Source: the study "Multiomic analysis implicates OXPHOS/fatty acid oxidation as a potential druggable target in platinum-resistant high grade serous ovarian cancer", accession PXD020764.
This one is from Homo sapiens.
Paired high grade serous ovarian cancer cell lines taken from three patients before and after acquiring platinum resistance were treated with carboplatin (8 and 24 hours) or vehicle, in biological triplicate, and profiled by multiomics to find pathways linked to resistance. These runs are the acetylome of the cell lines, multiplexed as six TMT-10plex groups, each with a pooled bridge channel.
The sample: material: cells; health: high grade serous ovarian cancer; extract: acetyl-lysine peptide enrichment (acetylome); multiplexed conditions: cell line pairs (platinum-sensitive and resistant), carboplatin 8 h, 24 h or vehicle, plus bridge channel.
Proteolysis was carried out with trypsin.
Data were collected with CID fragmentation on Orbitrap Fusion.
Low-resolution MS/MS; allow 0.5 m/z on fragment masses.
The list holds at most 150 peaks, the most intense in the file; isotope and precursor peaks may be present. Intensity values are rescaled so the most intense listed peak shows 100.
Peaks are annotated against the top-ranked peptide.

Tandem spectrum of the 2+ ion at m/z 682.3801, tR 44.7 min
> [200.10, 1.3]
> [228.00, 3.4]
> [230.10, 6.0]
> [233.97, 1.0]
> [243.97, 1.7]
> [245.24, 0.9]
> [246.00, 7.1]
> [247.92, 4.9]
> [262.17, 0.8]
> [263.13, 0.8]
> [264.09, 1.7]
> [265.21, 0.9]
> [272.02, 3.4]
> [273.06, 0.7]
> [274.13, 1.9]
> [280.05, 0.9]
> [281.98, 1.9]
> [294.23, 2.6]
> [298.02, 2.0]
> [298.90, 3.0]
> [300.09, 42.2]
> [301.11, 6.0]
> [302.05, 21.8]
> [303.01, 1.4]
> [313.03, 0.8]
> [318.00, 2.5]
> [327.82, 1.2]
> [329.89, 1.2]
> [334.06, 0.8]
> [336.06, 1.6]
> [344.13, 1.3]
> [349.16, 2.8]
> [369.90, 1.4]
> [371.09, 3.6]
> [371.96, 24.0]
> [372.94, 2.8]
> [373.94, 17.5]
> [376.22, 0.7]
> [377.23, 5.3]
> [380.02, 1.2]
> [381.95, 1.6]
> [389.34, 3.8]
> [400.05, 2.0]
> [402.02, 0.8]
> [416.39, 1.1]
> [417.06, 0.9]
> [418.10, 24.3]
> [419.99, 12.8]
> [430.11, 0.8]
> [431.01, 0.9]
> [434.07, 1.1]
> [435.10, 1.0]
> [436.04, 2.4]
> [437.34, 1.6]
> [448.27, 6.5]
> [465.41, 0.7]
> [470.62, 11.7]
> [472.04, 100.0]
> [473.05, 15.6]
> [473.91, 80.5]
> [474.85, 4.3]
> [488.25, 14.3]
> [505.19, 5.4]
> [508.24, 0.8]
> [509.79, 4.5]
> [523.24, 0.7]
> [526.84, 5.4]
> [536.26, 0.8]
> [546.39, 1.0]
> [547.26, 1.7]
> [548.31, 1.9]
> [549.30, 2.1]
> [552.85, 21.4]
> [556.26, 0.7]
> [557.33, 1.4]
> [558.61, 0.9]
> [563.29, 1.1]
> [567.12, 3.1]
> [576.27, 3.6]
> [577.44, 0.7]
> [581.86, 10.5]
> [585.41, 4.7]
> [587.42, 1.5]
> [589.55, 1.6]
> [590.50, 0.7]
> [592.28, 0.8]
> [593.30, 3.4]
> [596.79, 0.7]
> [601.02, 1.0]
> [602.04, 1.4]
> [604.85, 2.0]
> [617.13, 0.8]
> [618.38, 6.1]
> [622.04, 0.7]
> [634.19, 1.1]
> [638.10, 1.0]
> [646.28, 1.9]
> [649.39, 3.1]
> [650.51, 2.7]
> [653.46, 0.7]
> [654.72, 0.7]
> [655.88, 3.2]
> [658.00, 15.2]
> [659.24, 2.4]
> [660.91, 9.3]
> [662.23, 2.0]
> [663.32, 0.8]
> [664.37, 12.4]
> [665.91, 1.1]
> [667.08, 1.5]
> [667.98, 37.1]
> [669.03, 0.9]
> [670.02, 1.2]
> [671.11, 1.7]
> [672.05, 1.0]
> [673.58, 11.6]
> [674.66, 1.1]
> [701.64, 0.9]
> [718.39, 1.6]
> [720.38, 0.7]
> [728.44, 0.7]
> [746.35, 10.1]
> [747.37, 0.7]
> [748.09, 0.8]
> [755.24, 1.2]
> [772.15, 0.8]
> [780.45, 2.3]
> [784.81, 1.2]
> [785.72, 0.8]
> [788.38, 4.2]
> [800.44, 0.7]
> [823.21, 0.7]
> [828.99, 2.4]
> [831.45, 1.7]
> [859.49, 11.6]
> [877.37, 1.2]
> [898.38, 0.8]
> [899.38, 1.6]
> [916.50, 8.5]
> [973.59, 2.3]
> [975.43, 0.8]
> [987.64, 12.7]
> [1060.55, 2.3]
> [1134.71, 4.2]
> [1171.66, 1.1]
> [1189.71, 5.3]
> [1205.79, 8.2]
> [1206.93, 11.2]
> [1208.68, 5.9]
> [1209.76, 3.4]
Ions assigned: y5+ (505.19); y6+ +I (618.38); y7+ +K(+42.01) (788.38); y9+ +AQ (987.64); b1+ +(+229.16)-F (377.23); b3+ +AQ (576.27); b4+ +K(+42.01) (746.35); b5+ +I (859.49); b7+ +GG (973.59); b8+ +S (1060.55); b9+ +E (1189.71); y5-NH3+ (488.25); a1+ (349.16); y8+ or b6+ (916.50); parent-H2O++ (673.58); b3+ iso1 (577.44); b4+ iso1 (747.37)
Peptide candidates:
* (+229.16)-FAQK(+42.01)IGGSER | near certain
Calculated monoisotopic mass: 1362.7459 Da; Precursor error: -0.2 ppm; Bond coverage: 7 of 9; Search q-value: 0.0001; Protein match: Cysteine and glycine-rich protein 1 (CSRP1, P21291); Taxon: Homo sapiens